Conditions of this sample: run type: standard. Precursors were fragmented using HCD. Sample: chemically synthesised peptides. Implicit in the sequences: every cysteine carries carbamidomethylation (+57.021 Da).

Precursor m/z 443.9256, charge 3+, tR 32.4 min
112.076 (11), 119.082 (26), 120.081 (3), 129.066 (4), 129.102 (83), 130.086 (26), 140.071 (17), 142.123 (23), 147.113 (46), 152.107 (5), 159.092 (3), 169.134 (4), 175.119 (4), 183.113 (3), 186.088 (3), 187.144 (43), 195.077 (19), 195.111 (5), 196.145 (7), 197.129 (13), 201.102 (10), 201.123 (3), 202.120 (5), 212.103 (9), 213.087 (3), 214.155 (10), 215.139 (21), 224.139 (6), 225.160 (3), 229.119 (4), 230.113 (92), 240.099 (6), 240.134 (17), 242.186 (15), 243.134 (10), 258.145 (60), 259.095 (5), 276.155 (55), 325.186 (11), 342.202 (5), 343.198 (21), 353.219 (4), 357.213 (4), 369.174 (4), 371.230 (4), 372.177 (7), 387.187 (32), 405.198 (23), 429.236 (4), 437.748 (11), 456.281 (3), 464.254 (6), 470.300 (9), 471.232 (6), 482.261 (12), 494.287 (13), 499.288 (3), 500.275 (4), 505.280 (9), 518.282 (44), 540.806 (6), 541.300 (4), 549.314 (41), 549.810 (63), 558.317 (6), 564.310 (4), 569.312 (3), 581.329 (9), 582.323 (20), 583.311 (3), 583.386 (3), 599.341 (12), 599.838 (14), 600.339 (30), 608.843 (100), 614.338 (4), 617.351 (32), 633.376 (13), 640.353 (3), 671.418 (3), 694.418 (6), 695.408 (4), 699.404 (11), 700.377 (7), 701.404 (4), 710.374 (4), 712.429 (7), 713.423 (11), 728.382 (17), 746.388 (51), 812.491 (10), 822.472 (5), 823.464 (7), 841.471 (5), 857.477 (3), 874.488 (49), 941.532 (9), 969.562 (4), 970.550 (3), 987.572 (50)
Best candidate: ITQLKEVLEEK, 99%
Mods: none
Theoretical neutral mass: 1328.7551 Da
Matched intensity: 74%
Backbone bonds with an ion: 10 of 10
Measured neutral mass: 1328.755 Da
Residues the ladder does not order: none
Peak labels: 147.113 (y1), 276.155 (y2), 405.198 (y3), 518.282 (y4), 617.351 (y5), 746.388 (y6), 874.488 (y7), 437.748 (y7++), 987.572 (y8), 494.287 (y8++), 558.317 (y9++), 608.843 (y10++), 215.139 (b2), 343.198 (b3), 456.281 (b4), 713.423 (b6), 357.213 (b6++), 812.491 (b7), 129.102 (y1-H2O), 130.086 (y1-NH3), 258.145 (y2-H2O), 387.187 (y3-H2O), 500.275 (y4-H2O), 599.341 (y5-H2O), 728.382 (y6-H2O), 429.236 (y7-NH3++), 969.562 (y8-H2O), 970.550 (y8-NH3), 549.314 (y9-H2O++), 549.810 (y9-NH3++), 599.838 (y10-H2O++), 197.129 (b2-H2O), 325.186 (b3-H2O), 695.408 (b6-H2O), 187.144 (a2), 201.123 (EV-CO internal), 202.120 (TQ-CO internal), 212.103 (TQ-H2O internal), 229.119 (EV internal), 230.113 (TQ internal), 242.186 (LK internal), 243.134 (LE internal), 259.095 (EE internal), 342.202 (EVL internal), 353.219 (LKE-H2O internal), 371.230 (LKE internal), 372.177 (LEE internal), 470.300 (LKEV internal), 499.288 (QLKE internal)